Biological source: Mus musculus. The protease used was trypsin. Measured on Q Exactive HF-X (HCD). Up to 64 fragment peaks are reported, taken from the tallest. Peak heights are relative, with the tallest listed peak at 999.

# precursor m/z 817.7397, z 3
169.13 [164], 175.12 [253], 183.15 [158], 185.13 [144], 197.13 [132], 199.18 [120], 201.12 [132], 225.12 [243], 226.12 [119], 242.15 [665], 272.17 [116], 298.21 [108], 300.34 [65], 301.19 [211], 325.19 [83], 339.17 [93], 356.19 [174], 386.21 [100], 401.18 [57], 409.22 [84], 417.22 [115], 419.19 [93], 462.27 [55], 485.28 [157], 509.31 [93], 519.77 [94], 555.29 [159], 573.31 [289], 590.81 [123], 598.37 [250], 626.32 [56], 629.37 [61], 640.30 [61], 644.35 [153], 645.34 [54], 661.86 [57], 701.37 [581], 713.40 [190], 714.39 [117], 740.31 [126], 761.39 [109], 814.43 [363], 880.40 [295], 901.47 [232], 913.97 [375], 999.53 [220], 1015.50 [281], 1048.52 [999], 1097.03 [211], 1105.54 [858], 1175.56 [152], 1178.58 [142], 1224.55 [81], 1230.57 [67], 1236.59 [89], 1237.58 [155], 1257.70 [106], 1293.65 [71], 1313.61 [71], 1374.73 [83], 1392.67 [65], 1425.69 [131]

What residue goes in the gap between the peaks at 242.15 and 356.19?
The spacing comes out at 114.04. That corresponds to asparagine (N), residue mass 114.04.

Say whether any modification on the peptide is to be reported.
The answer is no.

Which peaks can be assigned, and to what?
175.12,y1
272.17,y2
386.21,y3
485.28,y4
598.37,y5
713.40,y6
901.47,y8
1015.50,y9
1178.58,y10
913.97,y15²⁺
1048.52,y18²⁺
1105.54,y19²⁺
242.15,b2
356.19,b3
761.39,y13-H2O²⁺
1097.03,y19-NH3²⁺
225.12,b2-NH3
339.17,b3-NH3

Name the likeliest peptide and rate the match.
* LQNPGDMRFTLYNSTDLVNPR (0.99)

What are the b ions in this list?
b2 and b3.

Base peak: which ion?
The ion y18²⁺ accounts for m/z 1048.52: the last 18 residues (PGDMRFTLYNSTDLVNPR), charge 2+.

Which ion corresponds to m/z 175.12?
m/z 175.12 represents y1, namely the last residue (R), charge 1+.

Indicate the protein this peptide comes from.
DNA-directed RNA polymerase I subunit RPA49 (Polr1e, Q8K202), residues 48 to 68.